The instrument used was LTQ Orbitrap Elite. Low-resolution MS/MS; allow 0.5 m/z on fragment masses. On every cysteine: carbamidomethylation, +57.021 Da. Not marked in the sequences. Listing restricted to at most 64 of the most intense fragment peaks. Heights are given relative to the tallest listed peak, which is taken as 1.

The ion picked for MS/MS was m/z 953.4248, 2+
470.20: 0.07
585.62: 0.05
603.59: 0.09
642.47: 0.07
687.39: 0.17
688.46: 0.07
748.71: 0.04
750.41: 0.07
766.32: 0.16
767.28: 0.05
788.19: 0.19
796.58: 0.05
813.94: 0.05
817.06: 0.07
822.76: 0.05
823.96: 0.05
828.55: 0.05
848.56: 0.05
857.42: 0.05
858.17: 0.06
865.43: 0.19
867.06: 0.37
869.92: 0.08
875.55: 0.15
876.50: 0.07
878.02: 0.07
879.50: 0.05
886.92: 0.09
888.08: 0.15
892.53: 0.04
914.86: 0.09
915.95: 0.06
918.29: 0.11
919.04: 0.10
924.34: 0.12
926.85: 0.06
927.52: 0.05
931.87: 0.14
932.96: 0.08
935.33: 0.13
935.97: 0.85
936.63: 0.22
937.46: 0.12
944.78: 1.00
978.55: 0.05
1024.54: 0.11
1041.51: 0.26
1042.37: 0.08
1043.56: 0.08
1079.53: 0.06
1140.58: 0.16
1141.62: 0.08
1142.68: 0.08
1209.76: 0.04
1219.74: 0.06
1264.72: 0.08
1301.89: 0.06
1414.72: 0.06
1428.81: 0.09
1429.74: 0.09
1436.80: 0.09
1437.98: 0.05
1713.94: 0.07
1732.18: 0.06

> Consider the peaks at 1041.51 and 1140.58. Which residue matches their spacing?
Observed 99.07, residue mass 99.07, matched to valine (V).

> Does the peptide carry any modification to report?
None.

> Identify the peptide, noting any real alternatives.
FNAHGDANTIVCNTKED - 99%

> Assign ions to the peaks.
470.20	b_4
766.32	y_6
767.28	y_6+i
865.43	y_7
886.92	b_16^2
944.78	precursor-H2O^2
978.55	y_8
1024.54	b_10-NH3
1041.51	b_10
1042.37	b_10+i
1079.53	y_9
1140.58	b_11
1141.62	b_11+i
1264.72	y_11
1414.72	b_13
1436.80	y_13
1437.98	y_13+i

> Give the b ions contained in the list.
b4, b10, b11, b13 and b16.

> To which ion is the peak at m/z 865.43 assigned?
Identity of m/z 865.43: y_7 - the last 7 residues (VCNTKED), charge 1+.

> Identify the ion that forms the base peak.
m/z 944.78 represents precursor-H2O^2, namely the whole peptide after loss of water.

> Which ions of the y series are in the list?
y6, y7, y8, y9, y11 and y13.